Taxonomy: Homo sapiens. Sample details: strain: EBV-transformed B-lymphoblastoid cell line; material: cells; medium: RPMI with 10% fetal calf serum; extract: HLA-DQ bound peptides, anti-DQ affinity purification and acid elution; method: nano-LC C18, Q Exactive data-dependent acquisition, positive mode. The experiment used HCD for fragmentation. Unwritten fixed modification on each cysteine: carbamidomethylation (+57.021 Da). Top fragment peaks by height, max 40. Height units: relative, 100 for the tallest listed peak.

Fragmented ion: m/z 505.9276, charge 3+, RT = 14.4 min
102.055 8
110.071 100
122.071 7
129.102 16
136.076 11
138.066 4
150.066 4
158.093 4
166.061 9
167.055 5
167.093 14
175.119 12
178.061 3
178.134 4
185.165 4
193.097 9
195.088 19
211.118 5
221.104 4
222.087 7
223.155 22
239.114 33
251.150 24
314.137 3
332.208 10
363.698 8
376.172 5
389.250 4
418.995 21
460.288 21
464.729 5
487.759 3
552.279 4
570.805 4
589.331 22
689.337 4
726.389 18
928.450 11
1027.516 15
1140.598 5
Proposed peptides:
- THHLVSDHEATLR: confident, 99%
Modifications: none
Molecular formula: C64H102N22O21
Matched intensity: 67%
Backbone bonds with an ion: 9 of 12
Measured neutral mass: 1514.761 Da
Residues whose order the peaks leave open: T1-H2, S6-D7, T11-L12
Matched peaks:
102.055 8 imm(E)
110.071 100 imm(H)
122.071 7 unknown
129.102 16 unknown
136.076 11 unknown
138.066 4 unknown
150.066 4 unknown
158.093 4 y1-NH3
166.061 9 unknown
167.055 5 unknown
167.093 14 unknown
175.119 12 y1
178.061 3 unknown
178.134 4 unknown
185.165 4 unknown
193.097 9 unknown
195.088 19 unknown
211.118 5 a2
221.104 4 b2-H2O
222.087 7 unknown
223.155 22 internal HL-CO
239.114 33 b2
251.150 24 internal HL
314.137 3 unknown
332.208 10 unknown
363.698 8 y6^2+
376.172 5 b3
389.250 4 y3
418.995 21 unknown
460.288 21 y4
464.729 5 y8^2+
487.759 3 unknown
552.279 4 unknown
570.805 4 y10^2+
589.331 22 y5
689.337 4 unknown
726.389 18 y6
928.450 11 y8
1027.516 15 y9
1140.598 5 y10